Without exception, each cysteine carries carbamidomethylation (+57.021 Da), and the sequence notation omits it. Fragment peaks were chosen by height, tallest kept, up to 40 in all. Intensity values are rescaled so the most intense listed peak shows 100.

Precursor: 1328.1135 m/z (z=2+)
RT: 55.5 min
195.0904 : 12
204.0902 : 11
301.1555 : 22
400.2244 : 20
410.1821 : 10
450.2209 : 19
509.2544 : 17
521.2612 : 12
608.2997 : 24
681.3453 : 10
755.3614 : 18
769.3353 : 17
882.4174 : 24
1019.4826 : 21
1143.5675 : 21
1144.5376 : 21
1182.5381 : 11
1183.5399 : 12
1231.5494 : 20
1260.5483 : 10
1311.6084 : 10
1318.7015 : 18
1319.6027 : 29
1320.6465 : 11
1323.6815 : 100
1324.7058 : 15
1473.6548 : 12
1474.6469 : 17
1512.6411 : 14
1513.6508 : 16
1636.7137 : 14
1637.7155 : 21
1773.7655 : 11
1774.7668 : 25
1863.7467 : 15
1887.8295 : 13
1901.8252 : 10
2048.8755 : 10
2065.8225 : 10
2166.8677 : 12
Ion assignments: 195.0904 b2 | 410.1821 b5 | 450.2209 y4 | 509.2544 b6 | 521.2612 y5 | 608.2997 y6 | 755.3614 y7 | 769.3353 b8 | 882.4174 b9 | 1019.4826 b10 | 1182.5381 b11 | 1183.5399 b11 isotope | 1319.6027 parent-NH3 2+ | 1473.6548 y14 | 1474.6469 y14 isotope | 1512.6411 b14 | 1513.6508 b14 isotope | 1636.7137 y15 | 1637.7155 y15 isotope | 1773.7655 y16
Best match: GHSGAVMELHYNTDGSMLFSASTDK (99%)
Modified residues: none | Calculated mass: 2654.1741 Da | Bond coverage: 12 of 24 | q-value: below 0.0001 | From protein: U5 small nuclear ribonucleoprotein 40 kDa protein (SNRNP40, Q96DI7) | Location: 107-131 | Protein's organism: Homo sapiens | Neutral mass: 2654.212 Da | Order not fixed by the main ion series: G1-H2, S3-A5, M7-E8, N12-D14, G15-L18, S22-K25

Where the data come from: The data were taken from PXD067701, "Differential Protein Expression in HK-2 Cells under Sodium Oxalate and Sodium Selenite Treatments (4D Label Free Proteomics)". Sample organism: Homo sapiens. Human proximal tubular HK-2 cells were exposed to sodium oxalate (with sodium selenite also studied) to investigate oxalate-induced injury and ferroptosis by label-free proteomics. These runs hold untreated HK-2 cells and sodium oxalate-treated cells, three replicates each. Experimental condition: strain: HK-2; material: cells. Protease: trypsin. Instrument used: Q Exactive. Fragmentation used: HCD.